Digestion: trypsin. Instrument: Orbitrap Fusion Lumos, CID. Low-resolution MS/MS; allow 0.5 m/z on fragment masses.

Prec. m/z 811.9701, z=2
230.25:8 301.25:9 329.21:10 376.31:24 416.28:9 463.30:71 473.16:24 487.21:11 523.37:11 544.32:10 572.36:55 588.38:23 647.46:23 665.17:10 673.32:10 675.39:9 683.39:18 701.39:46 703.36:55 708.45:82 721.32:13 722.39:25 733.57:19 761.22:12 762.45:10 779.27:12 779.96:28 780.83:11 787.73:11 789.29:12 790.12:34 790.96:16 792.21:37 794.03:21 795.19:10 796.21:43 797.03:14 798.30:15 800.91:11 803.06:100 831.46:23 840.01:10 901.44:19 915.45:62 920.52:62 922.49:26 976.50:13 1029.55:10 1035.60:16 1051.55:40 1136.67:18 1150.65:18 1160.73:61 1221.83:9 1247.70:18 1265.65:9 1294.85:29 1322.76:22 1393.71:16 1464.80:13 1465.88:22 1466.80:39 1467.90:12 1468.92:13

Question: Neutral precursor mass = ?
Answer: 1621.926 Da; that is (m/z − 1.00728) times 2.

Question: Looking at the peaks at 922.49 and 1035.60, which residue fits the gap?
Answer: Between the peaks lies a gap of 113.11, matching leucine or isoleucine (L/I), for which the residue mass is 113.08.

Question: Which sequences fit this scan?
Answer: (tmt)-VSATLLSGSDSK(tmt)
Assignment confidence: confident, 99%

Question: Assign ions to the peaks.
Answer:
a1	301.25
b1	329.21
y1	376.31
b2	416.28
y2	463.30
b3	487.21
b4	588.38
b5-18	683.39
b5	701.39
y5	722.39
precursor-18^2	803.06
b7	901.44
y7	922.49
y8	1035.60
y9	1136.67
b10	1160.73
b11	1247.70
y11	1294.85

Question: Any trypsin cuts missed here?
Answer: It has none.

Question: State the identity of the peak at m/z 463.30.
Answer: What appears at m/z 463.30 is y2, namely the last 2 residues (SK), charge 1+.